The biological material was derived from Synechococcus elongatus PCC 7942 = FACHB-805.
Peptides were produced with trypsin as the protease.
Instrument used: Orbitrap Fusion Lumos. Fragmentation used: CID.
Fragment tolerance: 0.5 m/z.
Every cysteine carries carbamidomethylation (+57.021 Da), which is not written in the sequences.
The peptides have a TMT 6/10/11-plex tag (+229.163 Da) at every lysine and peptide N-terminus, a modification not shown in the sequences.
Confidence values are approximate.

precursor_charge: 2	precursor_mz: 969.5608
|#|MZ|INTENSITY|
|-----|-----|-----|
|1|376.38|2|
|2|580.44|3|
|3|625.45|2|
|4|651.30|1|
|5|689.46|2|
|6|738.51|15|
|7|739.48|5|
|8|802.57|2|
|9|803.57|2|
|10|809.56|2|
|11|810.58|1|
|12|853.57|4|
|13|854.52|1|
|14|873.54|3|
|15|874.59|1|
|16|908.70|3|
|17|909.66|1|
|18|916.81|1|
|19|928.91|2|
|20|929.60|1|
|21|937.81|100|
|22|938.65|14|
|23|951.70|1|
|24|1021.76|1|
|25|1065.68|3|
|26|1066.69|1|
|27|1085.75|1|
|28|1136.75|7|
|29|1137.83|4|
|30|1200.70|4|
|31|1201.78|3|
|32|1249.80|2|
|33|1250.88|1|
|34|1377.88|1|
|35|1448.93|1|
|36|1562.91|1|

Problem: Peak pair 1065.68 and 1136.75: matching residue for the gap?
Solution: The spacing of 71.07 matches alanine (A), whose residue mass is 71.04.

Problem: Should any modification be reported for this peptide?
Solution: Yes. Mods: oxidation on M1.

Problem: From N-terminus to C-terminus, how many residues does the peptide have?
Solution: It contains 14 residues.

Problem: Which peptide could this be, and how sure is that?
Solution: M[Oxidation]LAQLAVLDSAGFK (confident)

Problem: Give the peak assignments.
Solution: y1 = 376.38, y3 = 580.44, b4 = 689.46, y5 = 738.51, y5 isotope = 739.48, b5 = 802.57, y6 = 853.57, y6 isotope = 854.52, b6 = 873.54, b6 isotope = 874.59, y8 = 1065.68, y8 isotope = 1066.69, b8 = 1085.75, y9 = 1136.75, y9 isotope = 1137.83, b9 = 1200.70, b9 isotope = 1201.78, b13 = 1562.91

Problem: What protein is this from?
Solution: Large ribosomal subunit protein bL20 (rplT, Q31NR2), residues 94 to 107.